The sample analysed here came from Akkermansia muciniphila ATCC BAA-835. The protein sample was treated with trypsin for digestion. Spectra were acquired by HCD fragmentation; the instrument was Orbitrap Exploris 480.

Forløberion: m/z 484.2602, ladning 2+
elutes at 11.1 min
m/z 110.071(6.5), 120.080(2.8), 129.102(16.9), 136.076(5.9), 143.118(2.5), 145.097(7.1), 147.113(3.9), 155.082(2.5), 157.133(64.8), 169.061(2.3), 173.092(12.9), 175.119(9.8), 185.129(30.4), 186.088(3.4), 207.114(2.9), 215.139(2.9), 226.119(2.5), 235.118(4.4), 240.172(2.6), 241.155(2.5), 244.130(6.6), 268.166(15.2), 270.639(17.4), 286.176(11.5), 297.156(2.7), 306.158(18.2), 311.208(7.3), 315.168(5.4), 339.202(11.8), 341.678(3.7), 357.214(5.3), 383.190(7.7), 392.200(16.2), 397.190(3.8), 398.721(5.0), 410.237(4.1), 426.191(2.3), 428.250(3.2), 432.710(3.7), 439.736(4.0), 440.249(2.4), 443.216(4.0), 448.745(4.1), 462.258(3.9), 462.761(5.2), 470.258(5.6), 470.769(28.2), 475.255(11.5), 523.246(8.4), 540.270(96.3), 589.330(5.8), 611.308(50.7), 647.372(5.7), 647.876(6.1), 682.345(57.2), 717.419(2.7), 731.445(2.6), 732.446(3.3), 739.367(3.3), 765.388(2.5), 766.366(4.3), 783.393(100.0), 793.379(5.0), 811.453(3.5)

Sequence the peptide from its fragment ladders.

In neutral form, the 2+ precursor at m/z 484.2602 has a mass of 966.506 Da.

Beginning at water plus a proton (19.018), read the y ions from the C-terminus:
y1 175.119: +156.101 = R
y2 306.158: +131.039 = M
y3 443.216: +137.058 = H
y4 540.270: +97.054 = P
y5 611.308: +71.038 = A
y6 682.345: +71.037 = A
y7 783.393: +101.048 = T
Going from the last y ion to the whole peptide (MH+): 184.12 = a gap, perhaps A + L/I

Series: b; read from: N-terminus; start: a proton (1.007):
b2 185.129: +184.122 = a gap, perhaps A + L/I
b3 286.176: +101.047 = T
b4 357.214: +71.038 = A
b5 428.250: +71.036 = A

These steps get as far as <184.122>TAAPHMR, leaving the gaps open.

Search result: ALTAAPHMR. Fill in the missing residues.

AL weighs 184.121, for the gap of 184.122.
Whole peptide: calculated 966.507 Da, measured 966.506.

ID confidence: 0.99
Peak labels: 110.071 (Imm-H), 145.097 (internal-TA-28), 155.082 (internal-TA-18), 157.133 (a2), 173.092 (internal-TA), 175.119 (y1), 185.129 (b2), 215.139 (internal-LT), 226.119 (internal-TAA-18), 235.118 (internal-PH), 244.130 (internal-TAA), 268.166 (b3-18), 270.639 (y4(2+)), 286.176 (b3), 306.158 (y2), 339.202 (b4-18), 341.678 (y6(2+)), 357.214 (b4), 383.190 (y7-18(2+)), 392.200 (y7(2+)), 410.237 (b5-18), 426.191 (y3-17), 428.250 (b5), 439.736 (y8-18(2+)), 443.216 (y3), 448.745 (y8(2+)), 475.255 (parent-18(2+)), 523.246 (y4-17), 540.270 (y4), 611.308 (y5), 682.345 (y6), 765.388 (y7-18), 766.366 (y7-17), 783.393 (y7)